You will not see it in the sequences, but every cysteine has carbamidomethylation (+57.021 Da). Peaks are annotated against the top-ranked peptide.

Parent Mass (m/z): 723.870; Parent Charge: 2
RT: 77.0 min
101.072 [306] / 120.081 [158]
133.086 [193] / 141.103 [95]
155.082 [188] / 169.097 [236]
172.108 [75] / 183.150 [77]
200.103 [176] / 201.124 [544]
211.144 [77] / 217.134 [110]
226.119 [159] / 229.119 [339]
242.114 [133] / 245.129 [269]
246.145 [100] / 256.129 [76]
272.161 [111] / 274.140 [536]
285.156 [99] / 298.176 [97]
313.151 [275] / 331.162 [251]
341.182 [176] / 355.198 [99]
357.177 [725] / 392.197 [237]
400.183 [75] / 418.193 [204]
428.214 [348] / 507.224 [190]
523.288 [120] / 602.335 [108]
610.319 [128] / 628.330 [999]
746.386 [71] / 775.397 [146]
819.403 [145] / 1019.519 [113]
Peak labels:
mz,ion
274.14,y3
331.16,y4
418.19,y5
628.33,y7
775.40,y8
1019.52,y10
229.12,b2
357.18,b3
428.21,b4
819.40,b7
256.13,y3-H2O
313.15,y4-H2O
400.18,y5-H2O
610.32,y7-H2O
201.12,a2
141.10,int(AP-CO)
155.08,int(GP)
169.10,int(AP)
172.11,int(QA-CO)
183.15,int(PL-CO)
200.10,int(QA)
211.14,int(PL)
217.13,int(PF-CO)
226.12,int(GPA)
242.11,int(SGP)
245.13,int(PF)
298.18,int(PLS)
355.20,int(PLSG)
392.20,int(PFF)
523.29,int(PLSGPA)
602.34,int(PFFPL)
101.07,imm Q
120.08,imm F
Candidates, best first:
1) DIQAPFFPLSGPAS (high, 99%)
PTMs: none
Matched intensity: 89%
Cleavages seen: 8 of 13
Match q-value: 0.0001
Peptide ends: one end was not made by the enzyme
Residues whose order the peaks leave open: D1-I2, P5-F6, P8-L9, P12-S14

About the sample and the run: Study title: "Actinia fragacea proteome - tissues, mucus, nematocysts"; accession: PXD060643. The sample was sourced from Actinia fragacea. The sample: extract: SDT buffer protein extract, trypsin digest. Digestion was done with trypsin. Spectra from Q Exactive HF, fragmentation method HCD.